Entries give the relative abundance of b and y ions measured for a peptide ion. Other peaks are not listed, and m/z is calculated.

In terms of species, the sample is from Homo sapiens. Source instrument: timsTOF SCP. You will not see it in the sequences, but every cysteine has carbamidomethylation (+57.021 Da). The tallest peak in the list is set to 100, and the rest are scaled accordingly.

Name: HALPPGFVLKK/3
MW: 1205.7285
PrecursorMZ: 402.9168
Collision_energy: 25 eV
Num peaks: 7
275.208 58 y2
317.718 100 y5 2+
322.187 94 b3
419.240 68 b4
487.360 10 y4
573.314 92 b6
691.450 38 y6

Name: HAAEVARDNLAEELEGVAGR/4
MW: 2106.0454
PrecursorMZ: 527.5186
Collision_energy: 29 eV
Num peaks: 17
209.103 53 b2
232.140 45 y2
303.178 82 y3
402.246 40 y4
409.183 59 b4
459.267 41 y5
482.733 66 b9 2+
508.251 51 b5
539.275 66 b10 2+
572.304 43 y11 2+
574.794 55 b11 2+
588.310 94 y6
639.315 100 b12 2+
701.394 40 y7
703.837 52 b13 2+
800.408 40 y15 2+
830.437 47 y8

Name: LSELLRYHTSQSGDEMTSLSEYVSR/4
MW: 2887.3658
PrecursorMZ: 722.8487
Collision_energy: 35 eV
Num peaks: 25
262.151 43 y2
330.166 53 b3
361.219 41 y3
370.682 63 y6 2+
443.250 22 b4
506.782 51 b8 2+
524.283 66 y4
600.822 51 b10 2+
653.325 50 y5
664.852 37 b11 2+
708.367 47 b12 2+
712.435 21 b6
736.878 44 b13 2+
740.357 100 y6
794.392 59 b14 2+
853.441 15 y7
858.913 30 b15 2+
875.499 24 b7
924.433 41 b16 2+
940.473 43 y8
1012.557 35 b8
1018.473 35 b18 2+
1041.521 44 y9
1113.605 28 b9
1200.637 22 b10

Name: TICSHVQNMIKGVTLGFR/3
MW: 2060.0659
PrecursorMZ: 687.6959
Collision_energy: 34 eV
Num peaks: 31
215.139 45 b2
246.650 37 y4 2+
375.170 43 b3
375.219 33 y7 2+
379.209 23 y3
413.697 55 b7 2+
439.266 51 y8 2+
470.719 41 b8 2+
492.293 24 y4
495.808 39 y9 2+
536.239 72 b9 2+
593.341 56 y5
599.261 53 b5
656.829 46 b11 2+
682.379 47 y12 2+
685.339 48 b12 2+
692.409 59 y6
698.329 49 b6
731.914 54 y13 2+
749.430 69 y7
785.397 58 b14 2+
800.443 54 y14 2+
826.388 63 b7
843.959 47 y15 2+
877.525 22 y8
923.974 100 y16 2+
940.431 47 b8
990.609 29 y9
1071.471 35 b9
1121.650 21 y10
1184.555 7 b10